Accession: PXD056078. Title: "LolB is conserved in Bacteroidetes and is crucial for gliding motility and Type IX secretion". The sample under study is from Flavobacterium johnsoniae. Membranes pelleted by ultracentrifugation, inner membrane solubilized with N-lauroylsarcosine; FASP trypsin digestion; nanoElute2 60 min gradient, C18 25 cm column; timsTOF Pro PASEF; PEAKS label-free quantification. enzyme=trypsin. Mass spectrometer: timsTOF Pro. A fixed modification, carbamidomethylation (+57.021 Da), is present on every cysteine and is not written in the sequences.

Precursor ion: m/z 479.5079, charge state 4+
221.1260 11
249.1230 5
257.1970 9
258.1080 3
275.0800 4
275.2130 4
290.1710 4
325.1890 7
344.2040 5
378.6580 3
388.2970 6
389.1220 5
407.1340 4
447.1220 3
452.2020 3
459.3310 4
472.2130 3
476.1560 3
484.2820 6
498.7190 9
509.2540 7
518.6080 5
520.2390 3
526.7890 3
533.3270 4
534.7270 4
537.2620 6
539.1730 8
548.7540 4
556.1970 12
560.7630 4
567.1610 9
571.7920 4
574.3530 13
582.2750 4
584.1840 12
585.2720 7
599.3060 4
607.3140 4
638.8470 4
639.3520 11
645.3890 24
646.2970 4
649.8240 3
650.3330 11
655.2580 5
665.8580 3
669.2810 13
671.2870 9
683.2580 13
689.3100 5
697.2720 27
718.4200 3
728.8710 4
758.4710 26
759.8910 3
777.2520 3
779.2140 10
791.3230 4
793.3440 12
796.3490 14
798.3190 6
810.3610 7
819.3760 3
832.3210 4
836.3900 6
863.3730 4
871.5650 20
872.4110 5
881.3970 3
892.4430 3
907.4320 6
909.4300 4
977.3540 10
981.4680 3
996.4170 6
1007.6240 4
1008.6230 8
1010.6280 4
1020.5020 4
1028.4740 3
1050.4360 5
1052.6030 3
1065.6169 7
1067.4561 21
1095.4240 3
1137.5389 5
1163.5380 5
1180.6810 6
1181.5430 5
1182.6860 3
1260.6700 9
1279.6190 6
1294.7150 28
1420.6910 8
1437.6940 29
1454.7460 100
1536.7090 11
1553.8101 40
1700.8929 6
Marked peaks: 249.1230 [int(TF)], 257.1970 [y2-H2O], 258.1080 [int(ADA)], 275.0800 [int(CN)], 275.2130 [y2], 388.2970 [y3], 459.3310 [y4], 518.6080 [y14+++], 533.3270 [y10++], 574.3530 [y5], 638.8470 [y12-H2O++], 639.3520 [y12-NH3++], 645.3890 [y6], 758.4710 [y7], 871.5650 [y8], 1008.6230 [y9], 1180.6810 [y11], 1294.7150 [y12], 1437.6940 [y13-NH3], 1454.7460 [y13], 1553.8101 [y14], 1700.8929 [y15]
Peptide call: ITFVCNDGHLIADAIKK, confident, 99%
Precursor mass error: -0.4 ppm; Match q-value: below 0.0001; Protein match: Thioesterase (SAMN05444388_103175, A0A1M5KQW3); Location: 98-114